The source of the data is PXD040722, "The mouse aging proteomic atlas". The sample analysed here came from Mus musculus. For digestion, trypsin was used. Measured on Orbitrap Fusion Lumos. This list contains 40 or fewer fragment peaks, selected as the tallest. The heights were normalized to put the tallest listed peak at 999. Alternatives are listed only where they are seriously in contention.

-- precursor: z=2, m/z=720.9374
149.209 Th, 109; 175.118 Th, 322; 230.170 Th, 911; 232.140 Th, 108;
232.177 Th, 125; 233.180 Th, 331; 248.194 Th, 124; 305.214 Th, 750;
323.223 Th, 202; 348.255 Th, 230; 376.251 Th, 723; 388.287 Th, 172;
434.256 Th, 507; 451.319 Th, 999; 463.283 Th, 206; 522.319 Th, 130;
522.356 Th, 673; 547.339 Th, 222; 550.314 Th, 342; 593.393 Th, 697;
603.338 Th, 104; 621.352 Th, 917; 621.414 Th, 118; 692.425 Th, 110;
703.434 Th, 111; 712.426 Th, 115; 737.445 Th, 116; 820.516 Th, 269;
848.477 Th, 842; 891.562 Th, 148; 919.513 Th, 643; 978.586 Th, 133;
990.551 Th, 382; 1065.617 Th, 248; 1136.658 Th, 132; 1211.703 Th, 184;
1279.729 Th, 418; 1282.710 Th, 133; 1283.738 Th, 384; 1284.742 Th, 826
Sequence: (tmtpro)-ASSAVQAAK(tmtpro) (firm)
Modified residues: a TMTpro tag on the N-terminus and a TMTpro tag on K9
Formula: C50[13C]14H111N13[15N]4O19
Calculated monoisotopic mass: 1439.8593 Da
Precursor error: +0.6 ppm
Intensity explained: 60%
From protein: Laminin subunit gamma-3 (Lamc3, Q9R0B6)
Organism: Mus musculus
Order not shown by the fragments: V5-Q6
Peak labels: 451.319 -> y1 | 522.356 -> y2 | 593.393 -> y3 | 820.516 -> y5 | 891.562 -> y6 | 978.586 -> y7 | 1065.617 -> y8 | 376.251 -> b1 | 463.283 -> b2 | 550.314 -> b3 | 621.352 -> b4 | 848.477 -> b6 | 919.513 -> b7 | 990.551 -> b8 | 603.338 -> b4-H2O | 348.255 -> a1 | 522.319 -> a3 | 712.426 -> p-NH3^2 | 305.214 -> intact tag